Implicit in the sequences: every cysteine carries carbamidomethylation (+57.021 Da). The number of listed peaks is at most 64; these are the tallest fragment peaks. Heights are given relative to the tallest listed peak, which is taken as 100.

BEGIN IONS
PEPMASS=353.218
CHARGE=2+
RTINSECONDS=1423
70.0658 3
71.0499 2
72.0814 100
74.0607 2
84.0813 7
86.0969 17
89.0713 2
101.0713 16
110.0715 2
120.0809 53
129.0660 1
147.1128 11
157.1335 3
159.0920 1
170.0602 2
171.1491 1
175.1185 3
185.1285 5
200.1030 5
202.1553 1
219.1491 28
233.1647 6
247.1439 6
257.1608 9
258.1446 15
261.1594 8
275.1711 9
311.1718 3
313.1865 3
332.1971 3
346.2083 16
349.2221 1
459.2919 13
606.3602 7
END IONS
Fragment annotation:
147.1128	y1+
275.1711	y3+
346.2083	y4+
459.2919	y5+
606.3602	y6+
247.1439	b2+
257.1608	y3-H2O+
258.1446	y3-NH3+
219.1491	a2+
101.0713	internal AG-CO
129.0660	internal AG
157.1335	internal LA-CO
185.1285	internal LA
200.1030	internal AGA
233.1647	internal FL-CO
261.1594	internal FL
313.1865	internal LAGA
332.1971	internal FLA
72.0814	V immonium
84.0813	K-NH3 immonium
86.0969	L/I immonium
120.0809	F immonium
Call: VFLAGAK
Confidence: 95%
Next best: none
Monoisotopic mass: 704.4221 Da
Matched intensity: 93%
Cleavages seen: 5 of 6
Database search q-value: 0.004
Protein: Solute carrier family 7 member 8 (SLC7A8, A0A8I3MNR6)
Protein's organism: Canis lupus
Residues the ladder does not order: G5-A6

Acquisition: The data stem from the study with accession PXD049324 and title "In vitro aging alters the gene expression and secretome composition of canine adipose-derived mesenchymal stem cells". Source species: Canis lupus familiaris. The sample: strain: adipose-derived mesenchymal stem cells; material: secretome (conditioned culture medium); health: healthy donor; medium: serum-free DMEM low glucose, 48 h; extract: TCA/deoxycholate protein precipitation, trypsin digest. The protein sample was treated with trypsin for digestion. Run on Q Exactive Plus.